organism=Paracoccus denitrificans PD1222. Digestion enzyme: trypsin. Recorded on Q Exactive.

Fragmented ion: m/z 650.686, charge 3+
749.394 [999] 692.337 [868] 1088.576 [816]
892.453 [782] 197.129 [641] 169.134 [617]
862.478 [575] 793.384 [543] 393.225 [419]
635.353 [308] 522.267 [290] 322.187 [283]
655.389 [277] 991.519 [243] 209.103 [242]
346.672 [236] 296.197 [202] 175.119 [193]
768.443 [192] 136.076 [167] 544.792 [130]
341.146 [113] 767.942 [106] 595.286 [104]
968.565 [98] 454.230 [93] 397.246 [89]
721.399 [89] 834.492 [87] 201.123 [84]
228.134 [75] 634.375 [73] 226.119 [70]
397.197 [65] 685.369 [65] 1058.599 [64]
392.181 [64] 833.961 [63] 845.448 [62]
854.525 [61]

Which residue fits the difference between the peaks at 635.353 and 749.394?
It works out to 114.041, which fits asparagine (N) (residue mass 114.043).

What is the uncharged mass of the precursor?
It comes to 1949.036 Da, via (m/z − 1.00728) × 3.

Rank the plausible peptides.
AHLAELNIPVVTPSDAFR
ID confidence: 0.99

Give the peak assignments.
169.134 is int(PV-CO), 175.119 is y1, 197.129 is int(PV), 201.123 is int(VT), 209.103 is b2, 228.134 is int(LN), 296.197 is int(PVV), 322.187 is b3, 346.672 is y6++, 393.225 is b4, 397.197 is y7++, 397.246 is int(PVVT), 522.267 is b5, 544.792 is y10++, 595.286 is y5, 635.353 is b6, 692.337 is y6, 721.399 is a7, 749.394 is b7, 793.384 is y7, 845.448 is b8-NH3, 862.478 is b8, 892.453 is y8, 991.519 is y9, 1058.599 is b10, 1088.576 is y10

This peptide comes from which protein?
TRAP dicarboxylate transporter, DctP subunit (Pden_3480, A1B7Q6), residues 277 to 294.

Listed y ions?
y1, y5, y6, y7, y8, y9 and y10.

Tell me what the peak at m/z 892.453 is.
The identity of the m/z 892.453 peak is y8: the last 8 residues (VTPSDAFR), charge 1+.